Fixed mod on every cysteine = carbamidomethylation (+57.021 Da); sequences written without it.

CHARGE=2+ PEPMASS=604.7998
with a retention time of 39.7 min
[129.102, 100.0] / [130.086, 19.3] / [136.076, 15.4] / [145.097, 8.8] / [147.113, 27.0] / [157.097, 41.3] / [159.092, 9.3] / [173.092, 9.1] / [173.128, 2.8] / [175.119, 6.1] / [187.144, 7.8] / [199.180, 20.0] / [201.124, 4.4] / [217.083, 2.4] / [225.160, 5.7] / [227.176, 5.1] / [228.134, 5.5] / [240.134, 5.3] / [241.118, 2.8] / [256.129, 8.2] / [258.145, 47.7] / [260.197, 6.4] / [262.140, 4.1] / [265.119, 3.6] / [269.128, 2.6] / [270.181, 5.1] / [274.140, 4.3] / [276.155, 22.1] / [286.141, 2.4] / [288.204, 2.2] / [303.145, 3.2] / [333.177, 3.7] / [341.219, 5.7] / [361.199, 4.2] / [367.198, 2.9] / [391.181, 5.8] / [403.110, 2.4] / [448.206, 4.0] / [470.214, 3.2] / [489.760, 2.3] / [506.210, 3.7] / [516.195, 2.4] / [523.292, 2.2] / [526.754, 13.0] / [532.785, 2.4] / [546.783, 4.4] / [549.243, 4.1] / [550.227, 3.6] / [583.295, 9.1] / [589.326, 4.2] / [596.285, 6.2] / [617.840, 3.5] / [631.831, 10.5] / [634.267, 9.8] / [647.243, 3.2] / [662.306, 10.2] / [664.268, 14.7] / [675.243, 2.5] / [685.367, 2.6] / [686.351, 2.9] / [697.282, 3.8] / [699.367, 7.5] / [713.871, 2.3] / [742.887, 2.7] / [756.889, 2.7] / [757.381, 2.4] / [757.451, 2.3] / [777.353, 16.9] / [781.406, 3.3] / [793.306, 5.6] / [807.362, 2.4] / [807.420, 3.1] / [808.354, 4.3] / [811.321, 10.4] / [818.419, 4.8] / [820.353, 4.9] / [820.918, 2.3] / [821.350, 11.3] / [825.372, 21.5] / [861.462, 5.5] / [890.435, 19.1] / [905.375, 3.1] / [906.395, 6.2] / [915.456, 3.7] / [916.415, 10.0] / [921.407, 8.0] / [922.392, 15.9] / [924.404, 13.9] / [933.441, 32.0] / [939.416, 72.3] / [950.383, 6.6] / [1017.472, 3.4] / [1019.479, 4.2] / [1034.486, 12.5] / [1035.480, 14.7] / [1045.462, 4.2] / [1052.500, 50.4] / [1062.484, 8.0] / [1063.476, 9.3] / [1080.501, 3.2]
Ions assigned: 129.10 = a1, 130.09 = y1-NH3, 136.08 = Y immonium, 147.11 = y1, 157.10 = b1, 228.13 = internal-IN, 258.15 = y2-H2O, 270.18 = b2, 276.16 = y2, 367.20 = b3-NH3, 391.18 = y3, 470.21 = y7++, 506.21 = y4, 526.75 = y8++, 549.24 = internal-NYRD, 550.23 = internal-YRDD, 596.29 = p-NH3++, 662.31 = y5, 807.36 = y6-H2O, 808.35 = y6-NH3, 818.42 = b6, 825.37 = y6, 916.42 = b7-NH3, 921.41 = y7-H2O, 922.39 = y7-NH3, 933.44 = b7, 939.42 = y7, 1034.49 = y8-H2O, 1035.48 = y8-NH3, 1045.46 = b8-NH3, 1052.50 = y8, 1062.48 = b8
Putative peptide: (carb)-IINYRDDEK
Assignment confidence: near certain
Mods: carbamylation on the N-terminus
Molecular formula: C51H81N15O19
Calculated mass: 1207.5833 Da
Explained intensity: 61%
Source protein: Ubiquitin carboxyl-terminal hydrolase 7 (USP7, Q93009)
Protein positions: 140-148

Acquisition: Species: Homo sapiens. Conditions of this sample: clinical group: histologically normal; time: adult; material: CD4+ T cells; extract: basic reversed-phase peptide fractionation; method: basic reversed-phase fractionation, LTQ Orbitrap Elite; fraction: 18. Cleaved with trypsin. Precursor fragmentation: HCD.